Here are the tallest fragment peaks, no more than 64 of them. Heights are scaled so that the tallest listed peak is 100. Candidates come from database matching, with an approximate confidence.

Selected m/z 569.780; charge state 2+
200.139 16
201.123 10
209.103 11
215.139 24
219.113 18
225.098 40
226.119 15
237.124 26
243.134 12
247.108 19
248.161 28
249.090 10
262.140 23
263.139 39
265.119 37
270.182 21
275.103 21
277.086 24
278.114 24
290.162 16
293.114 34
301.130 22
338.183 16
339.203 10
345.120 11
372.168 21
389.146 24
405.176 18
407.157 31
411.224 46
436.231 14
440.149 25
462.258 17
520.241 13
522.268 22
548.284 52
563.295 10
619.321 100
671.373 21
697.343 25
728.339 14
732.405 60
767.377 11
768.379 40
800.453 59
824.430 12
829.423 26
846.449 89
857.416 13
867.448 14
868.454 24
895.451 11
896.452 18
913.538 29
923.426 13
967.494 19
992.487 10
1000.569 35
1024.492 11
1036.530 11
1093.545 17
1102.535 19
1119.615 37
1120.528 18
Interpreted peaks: y2 = 248.161 | a2 = 265.119 | b2-H2O = 275.103 | b2 = 293.114 | int. AHY = 372.168 | b3-H2O = 389.146 | b3 = 407.157 | y3 = 411.224 | int. NLAH = 436.231 | b4 = 520.241 | y4 = 548.284 | y5 = 619.321 | b6 = 728.339 | y6 = 732.405 | y7-NH3 = 829.423 | y7 = 846.449 | y8-NH3 = 992.487
Rank 1: [+27.9949]-TYNLAHYTK
Chance of being right: 0.80
Alternatives: T[+27.9949]YNLAHYTK - 0.05
These differ only in where the modification sits.
Protein match: Coatomer subunit beta' (SEC27, P41811) | Location: 563-571 | Protein's organism: Saccharomyces cerevisiae | Precursor neutral mass: 1137.545 Da

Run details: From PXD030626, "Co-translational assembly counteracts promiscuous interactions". The sample was sourced from Saccharomyces cerevisiae. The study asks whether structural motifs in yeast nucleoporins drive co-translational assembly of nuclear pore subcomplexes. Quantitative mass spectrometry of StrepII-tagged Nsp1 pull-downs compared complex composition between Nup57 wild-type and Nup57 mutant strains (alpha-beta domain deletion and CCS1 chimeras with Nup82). Sample conditions: material: affinity pull-down eluate. Digestion was done with trypsin. Mass spectrometer used: Orbitrap Fusion Lumos. Peaks come from MaxQuant's processed lists, in which most multiply charged fragments are given as 1+.